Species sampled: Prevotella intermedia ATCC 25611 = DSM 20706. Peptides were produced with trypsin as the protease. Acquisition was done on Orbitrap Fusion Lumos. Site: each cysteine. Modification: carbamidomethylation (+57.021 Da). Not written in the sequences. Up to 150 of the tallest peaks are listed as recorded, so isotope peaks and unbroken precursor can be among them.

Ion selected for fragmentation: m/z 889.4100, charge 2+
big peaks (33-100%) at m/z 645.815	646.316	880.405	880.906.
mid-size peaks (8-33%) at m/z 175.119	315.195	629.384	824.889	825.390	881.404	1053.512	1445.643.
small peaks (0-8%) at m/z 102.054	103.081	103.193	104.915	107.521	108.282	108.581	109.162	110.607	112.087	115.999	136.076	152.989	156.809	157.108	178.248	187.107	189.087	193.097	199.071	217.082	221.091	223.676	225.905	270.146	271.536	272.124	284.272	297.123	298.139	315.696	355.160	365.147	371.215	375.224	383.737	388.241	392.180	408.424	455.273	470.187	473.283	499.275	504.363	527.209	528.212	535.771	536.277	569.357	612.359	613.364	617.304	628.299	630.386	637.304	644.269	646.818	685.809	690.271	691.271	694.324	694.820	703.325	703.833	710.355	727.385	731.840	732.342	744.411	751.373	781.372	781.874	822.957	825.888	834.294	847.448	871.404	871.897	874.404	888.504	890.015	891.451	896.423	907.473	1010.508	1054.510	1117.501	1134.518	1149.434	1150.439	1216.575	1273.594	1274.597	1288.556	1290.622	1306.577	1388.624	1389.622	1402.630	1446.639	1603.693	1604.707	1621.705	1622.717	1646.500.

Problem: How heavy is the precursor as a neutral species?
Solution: The expression (m/z − 1.00728) × 2 evaluates to 1776.805 Da.

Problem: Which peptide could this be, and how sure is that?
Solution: ESVGDGYYYDLQGRR (99%)

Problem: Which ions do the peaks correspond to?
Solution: 102.05 = a1; 112.09 = imm. R-NH3; 136.08 = imm. Y; 157.11 = y1-H2O; 175.12 = y1; 187.11 = int. SV; 189.09 = a2; 193.10 = int. GY-CO; 199.07 = b2-H2O; 217.08 = b2; 221.09 = int. GY; 272.12 = int. VGD; 298.14 = b3-H2O; 355.16 = b4-H2O; 371.22 = y3-NH3; 388.24 = y3; 392.18 = int. YDL; 455.27 = int. LQGR; 470.19 = b5-H2O; 499.28 = y4-NH3; 527.21 = b6-H2O; 528.21 = b6-H2O isotope; 535.77 = y8++; 536.28 = y8++ isotope; 612.36 = y5-NH3; 613.36 = y5-NH3 isotope; 617.30 = y9++; 629.38 = y5; 630.39 = y5 isotope; 637.30 = y10-NH3++; 645.82 = y10++; 646.32 = y10++ isotope; 646.82 = y10++ 2nd isotope; 690.27 = b7-H2O; 691.27 = b7-H2O isotope; 694.32 = y11-H2O++; 694.82 = y11-H2O++ isotope; 703.33 = y11++; 703.83 = y11++ isotope; 727.39 = y6-NH3; 731.84 = y12++; 732.34 = y12++ isotope; 744.41 = y6; 781.37 = y13++; 781.87 = y13++ isotope; 824.89 = y14++; 825.39 = y14++ isotope; 825.89 = y14++ 2nd isotope; 880.41 = parent-H2O++; 880.91 = parent-H2O++ isotope; 881.40 = parent-H2O++ 2nd isotope; 907.47 = y7; 1053.51 = y8-NH3; 1054.51 = y8-NH3 isotope; 1149.43 = b10; 1150.44 = b10 isotope; 1216.58 = y9-NH3; 1273.59 = y10-NH3; 1274.60 = y10-NH3 isotope; 1290.62 = y10; 1388.62 = y11-NH3; 1389.62 = y11-NH3 isotope; 1445.64 = y12-NH3; 1446.64 = y12-NH3 isotope; 1603.69 = b14; 1604.71 = b14 isotope

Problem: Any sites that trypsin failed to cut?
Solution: 1 in total, after R14.

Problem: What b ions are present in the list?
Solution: b2, b10 and b14.